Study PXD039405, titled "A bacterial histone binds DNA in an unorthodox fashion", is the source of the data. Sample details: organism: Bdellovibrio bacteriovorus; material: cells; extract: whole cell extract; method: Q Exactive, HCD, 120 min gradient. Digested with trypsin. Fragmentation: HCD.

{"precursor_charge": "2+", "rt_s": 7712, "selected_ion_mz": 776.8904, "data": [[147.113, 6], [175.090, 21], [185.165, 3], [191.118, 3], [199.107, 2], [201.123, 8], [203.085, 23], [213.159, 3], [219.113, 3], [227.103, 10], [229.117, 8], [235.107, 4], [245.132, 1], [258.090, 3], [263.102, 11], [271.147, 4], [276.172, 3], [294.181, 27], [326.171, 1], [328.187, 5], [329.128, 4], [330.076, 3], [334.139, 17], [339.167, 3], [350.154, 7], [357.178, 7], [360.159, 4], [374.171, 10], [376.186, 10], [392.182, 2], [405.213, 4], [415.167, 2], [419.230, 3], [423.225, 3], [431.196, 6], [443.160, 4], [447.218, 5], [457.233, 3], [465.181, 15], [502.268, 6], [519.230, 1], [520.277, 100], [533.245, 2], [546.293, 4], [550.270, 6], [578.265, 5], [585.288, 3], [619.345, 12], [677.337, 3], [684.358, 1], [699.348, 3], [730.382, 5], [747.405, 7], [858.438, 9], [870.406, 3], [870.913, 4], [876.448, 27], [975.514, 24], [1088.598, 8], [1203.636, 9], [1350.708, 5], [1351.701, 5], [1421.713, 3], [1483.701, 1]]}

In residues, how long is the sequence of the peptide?
Length: 13 residues.

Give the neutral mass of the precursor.
The expression (m/z − 1.00728) × 2 evaluates to 1551.766 Da.

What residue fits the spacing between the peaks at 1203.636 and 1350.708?
The step is 147.072; phenylalanine (F) has residue mass 147.068 and matches it.

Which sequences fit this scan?
MAFDLVEQVPEFK (confidence 0.99)

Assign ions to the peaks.
147.113 = y1 | 175.090 = a2 | 185.165 = internal-LV-CO | 191.118 = internal-AF-CO | 199.107 = internal-PE-CO | 201.123 = internal-DL-CO | 203.085 = b2 | 213.159 = internal-LV | 219.113 = internal-AF | 227.103 = internal-PE | 229.117 = internal-DL | 235.107 = internal-FD-CO | 263.102 = internal-FD | 276.172 = y2-H2O | 294.181 = y2 | 326.171 = internal-VPE | 328.187 = internal-DLV | 334.139 = internal-AFD | 339.167 = internal-VEQ-H2O | 350.154 = b3 | 357.178 = internal-VEQ | 374.171 = internal-PEF | 376.186 = internal-FDL | 405.213 = y3-H2O | 423.225 = y3 | 457.233 = internal-DLVE | 465.181 = b4 | 502.268 = y4-H2O | 520.277 = y4 | 550.270 = a5 | 578.265 = b5 | 619.345 = y5 | 677.337 = b6 | 730.382 = y6-NH3 | 747.405 = y6 | 858.438 = y7-H2O | 876.448 = y7 | 975.514 = y8 | 1088.598 = y9 | 1203.636 = y10 | 1350.708 = y11 | 1351.701 = y11 isotope